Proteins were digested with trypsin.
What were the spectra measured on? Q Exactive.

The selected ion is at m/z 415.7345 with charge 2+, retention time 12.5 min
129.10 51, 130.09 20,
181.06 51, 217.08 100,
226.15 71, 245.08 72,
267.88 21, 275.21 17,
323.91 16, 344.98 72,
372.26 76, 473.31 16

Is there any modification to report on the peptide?
The answer is no.

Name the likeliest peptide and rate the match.
DELTPKK
Estimated confidence: 99%

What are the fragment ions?
y1-H2O at 129.10, y1-NH3 at 130.09, a2 at 217.08, PK internal at 226.15, b2 at 245.08, y2 at 275.21, y3 at 372.26, y4 at 473.31

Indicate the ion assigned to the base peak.
m/z 217.08 represents a2, namely the first 2 residues (DE), charge 1+, minus CO.

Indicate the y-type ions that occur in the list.
y2, y3 and y4.